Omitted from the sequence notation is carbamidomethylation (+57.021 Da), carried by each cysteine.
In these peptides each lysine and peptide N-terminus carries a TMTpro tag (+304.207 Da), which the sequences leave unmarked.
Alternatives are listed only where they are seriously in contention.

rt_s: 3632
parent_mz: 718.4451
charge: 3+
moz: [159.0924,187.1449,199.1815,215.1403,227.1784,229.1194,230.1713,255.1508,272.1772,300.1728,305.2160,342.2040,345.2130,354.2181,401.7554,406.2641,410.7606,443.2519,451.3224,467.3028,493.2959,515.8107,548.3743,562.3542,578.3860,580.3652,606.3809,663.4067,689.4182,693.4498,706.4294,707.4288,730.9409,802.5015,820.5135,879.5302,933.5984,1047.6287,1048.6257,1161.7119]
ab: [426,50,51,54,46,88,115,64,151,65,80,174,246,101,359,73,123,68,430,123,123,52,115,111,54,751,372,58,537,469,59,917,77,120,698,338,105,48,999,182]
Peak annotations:
451.3224  y1
580.3652  y2
693.4498  y3
879.5302  y4
406.2641  b1
493.2959  b2
606.3809  b3
707.4288  b4
820.5135  b5
933.5984  b6
1048.6257  b7
1161.7119  b8
562.3542  y2-H2O
689.4182  b4-H2O
802.5015  b5-H2O
578.3860  a3
187.1449  internal-LT-CO
199.1815  internal-LL-CO
215.1403  internal-LT
227.1784  internal-LL
229.1194  internal-LD
272.1772  internal-IW-CO
300.1728  internal-IW
342.2040  internal-LLD
443.2519  internal-TLLD
159.0924  imm. W
305.2160  cleaved tag
Shortlist:
  TSLTLLDLIWLEK 0.99
Modifications: only the fixed ones | Calculated mass: 2152.3004 Da | Bond coverage: 12 of 12 | Measured neutral mass: 2152.313 Da | Order not shown by the fragments: none

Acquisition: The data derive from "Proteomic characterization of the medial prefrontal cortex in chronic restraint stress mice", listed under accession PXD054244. The material is from Mus musculus. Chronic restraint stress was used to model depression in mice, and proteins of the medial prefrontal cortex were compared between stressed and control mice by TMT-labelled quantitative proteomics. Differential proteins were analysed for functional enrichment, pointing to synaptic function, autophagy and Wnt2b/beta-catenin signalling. The sample: material: medial prefrontal cortex. The protease used was trypsin. Note that the instrument was Orbitrap Fusion Lumos.